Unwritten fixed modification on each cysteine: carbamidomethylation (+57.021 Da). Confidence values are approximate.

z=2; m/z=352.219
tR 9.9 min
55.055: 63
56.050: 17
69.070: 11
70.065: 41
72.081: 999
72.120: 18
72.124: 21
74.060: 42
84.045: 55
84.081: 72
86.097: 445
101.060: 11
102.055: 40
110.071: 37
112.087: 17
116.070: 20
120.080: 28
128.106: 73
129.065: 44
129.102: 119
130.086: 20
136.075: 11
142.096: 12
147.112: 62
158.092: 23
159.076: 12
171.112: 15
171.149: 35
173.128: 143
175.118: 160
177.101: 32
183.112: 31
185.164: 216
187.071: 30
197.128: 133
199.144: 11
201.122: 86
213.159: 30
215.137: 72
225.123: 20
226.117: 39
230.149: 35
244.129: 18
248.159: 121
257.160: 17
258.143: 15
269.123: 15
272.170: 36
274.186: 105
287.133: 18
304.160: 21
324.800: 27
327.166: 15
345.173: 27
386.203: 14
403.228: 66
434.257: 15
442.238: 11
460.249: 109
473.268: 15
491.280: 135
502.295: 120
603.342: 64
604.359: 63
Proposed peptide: VLGSVTK
Confidence in the match: 0.99
Modifications: none | Monoisotopic mass: 702.4276 Da | Matched intensity: 62% | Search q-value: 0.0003 | Neutral mass: 702.423 Da | Order taken from the database: S4-V5
Interpreted peaks:
imm. V	72.081
imm. T	74.060
imm. K-17	84.081
imm. L/I	86.097
y1-18	129.102
y1-17	130.086
y1	147.112
int(LG)	171.112
int(VT-28)	173.128
int(VT-18)	183.112
a2	185.164
int(VT)	201.122
b2	213.159
int(GSV-18)	226.117
y2-18	230.149
int(GSV)	244.129
y2	248.159
int(LGS)	258.143
int(GSVT)	345.173
y4	434.257
y5-18	473.268
y5	491.280
y6	604.359

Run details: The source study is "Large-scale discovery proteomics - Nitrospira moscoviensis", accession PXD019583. Biological source: Nitrospira moscoviensis. Recorded for this sample: run type: fraction series; strain: M-1; genome: NZ_CP011801.1; material: cells; medium: NOB mineral salts medium with nitrite; setting: membrane bioreactor, steady state; extract: soluble protein fraction, high pH reversed-phase fractionated; fraction: high pH fraction 8. Proteins were digested with trypsin. MS used: Q Exactive.